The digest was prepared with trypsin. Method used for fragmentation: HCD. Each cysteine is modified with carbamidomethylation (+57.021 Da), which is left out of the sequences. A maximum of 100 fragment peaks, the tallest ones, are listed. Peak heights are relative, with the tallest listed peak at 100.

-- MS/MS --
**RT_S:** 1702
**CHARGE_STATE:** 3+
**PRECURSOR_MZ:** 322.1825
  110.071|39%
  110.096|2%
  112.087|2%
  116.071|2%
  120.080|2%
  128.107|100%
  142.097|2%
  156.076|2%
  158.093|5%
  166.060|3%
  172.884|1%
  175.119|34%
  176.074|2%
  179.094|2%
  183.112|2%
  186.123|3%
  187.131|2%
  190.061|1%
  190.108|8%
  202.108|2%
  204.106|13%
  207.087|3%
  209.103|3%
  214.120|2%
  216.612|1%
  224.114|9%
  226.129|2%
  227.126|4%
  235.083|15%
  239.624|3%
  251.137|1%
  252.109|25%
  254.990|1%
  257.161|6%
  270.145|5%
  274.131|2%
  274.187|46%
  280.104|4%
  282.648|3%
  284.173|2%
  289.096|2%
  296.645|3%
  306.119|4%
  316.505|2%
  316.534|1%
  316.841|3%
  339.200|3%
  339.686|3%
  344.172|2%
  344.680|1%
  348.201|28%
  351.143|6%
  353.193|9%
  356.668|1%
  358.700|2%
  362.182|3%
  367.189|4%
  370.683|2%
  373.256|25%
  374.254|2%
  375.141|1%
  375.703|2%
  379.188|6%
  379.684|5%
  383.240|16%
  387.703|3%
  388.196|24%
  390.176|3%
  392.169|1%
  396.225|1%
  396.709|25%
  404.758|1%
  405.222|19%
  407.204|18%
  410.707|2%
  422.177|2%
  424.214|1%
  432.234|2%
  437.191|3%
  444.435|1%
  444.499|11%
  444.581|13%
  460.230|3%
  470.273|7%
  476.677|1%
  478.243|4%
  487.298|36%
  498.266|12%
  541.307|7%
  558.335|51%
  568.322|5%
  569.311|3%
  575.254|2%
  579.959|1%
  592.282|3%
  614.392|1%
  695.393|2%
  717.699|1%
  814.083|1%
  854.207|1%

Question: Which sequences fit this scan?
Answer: {"[+42.0106]-LNHANVVR": 0.99}

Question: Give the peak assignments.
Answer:
- 128.107: a1
- 558.335: y5
- 274.187: y2
- 110.071: immonium H
- 487.298: y4
- 175.119: y1
- 348.201: y6(2+)
- 252.109: int(NH)
- 373.256: y3
- 396.709: y7-NH3(2+)
- 405.222: y7(2+)
- 407.204: b3
- 204.106: b3(2+)
- 224.114: int(NH-CO)
- 470.273: y4-NH3
- 541.307: y5-NH3
- 257.161: y2-NH3
- 158.093: y1-NH3
- 270.145: b2
- 478.243: b4
- 592.282: b5
- 296.645: b5(2+)
- 339.686: y6-NH3(2+)
- 437.191: int(NHAN)
- 209.103: int(HA)
- 390.176: b3-NH3
- 239.624: b4(2+)
- 186.123: int(NV-CO)
- 460.230: b4-H2O
- 316.841: prec-NH3(3+)+i
- 316.505: prec-NH3(3+)
- 214.120: int(NV)
- 575.254: b5-NH3
- 695.393: y6
- 112.087: immonium R-NH3
- 187.131: y3(2+)

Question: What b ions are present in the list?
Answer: b2, b3, b4 and b5.